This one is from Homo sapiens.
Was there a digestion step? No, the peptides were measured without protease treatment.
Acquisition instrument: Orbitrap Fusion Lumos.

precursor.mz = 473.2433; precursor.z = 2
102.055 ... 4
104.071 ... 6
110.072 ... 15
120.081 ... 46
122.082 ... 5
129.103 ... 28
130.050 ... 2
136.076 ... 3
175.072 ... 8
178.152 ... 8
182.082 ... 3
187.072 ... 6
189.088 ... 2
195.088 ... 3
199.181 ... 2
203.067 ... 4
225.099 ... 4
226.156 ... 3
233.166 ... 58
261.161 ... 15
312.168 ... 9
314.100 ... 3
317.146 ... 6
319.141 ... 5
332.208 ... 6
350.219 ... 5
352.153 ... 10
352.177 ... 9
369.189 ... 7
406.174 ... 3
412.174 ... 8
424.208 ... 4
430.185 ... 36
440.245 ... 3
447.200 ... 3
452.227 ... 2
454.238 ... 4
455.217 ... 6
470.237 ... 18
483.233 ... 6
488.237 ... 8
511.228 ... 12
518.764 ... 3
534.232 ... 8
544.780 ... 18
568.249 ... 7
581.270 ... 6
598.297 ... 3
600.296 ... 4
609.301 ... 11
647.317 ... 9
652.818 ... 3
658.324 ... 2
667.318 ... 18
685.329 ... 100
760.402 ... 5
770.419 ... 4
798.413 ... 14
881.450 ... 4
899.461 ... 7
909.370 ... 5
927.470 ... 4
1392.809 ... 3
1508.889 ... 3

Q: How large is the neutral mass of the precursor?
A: With 1.00728 as the proton mass, (m/z − 1.00728) × 2 = 944.472 Da.

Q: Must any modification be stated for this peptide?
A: None to report.

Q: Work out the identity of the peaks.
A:
312.168: y3+ +HGV
369.189: y4+ +G
470.237: y5+ +T
598.297: y6+ +Q
685.329: y7+ +S
798.413: y8+ +L
261.161: b2+ +FL
452.227: y5-H2O+
581.270: y6-NH3+
667.318: y7-H2O+
233.166: a2+
195.088: GH internal
317.146: SQT internal
110.072: imm. H
120.081: imm. F

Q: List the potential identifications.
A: FLSQTGHGV
Reliability: confident, 99%

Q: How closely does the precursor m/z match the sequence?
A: m/z calculated: 473.2431. Resulting error: +0.5 ppm.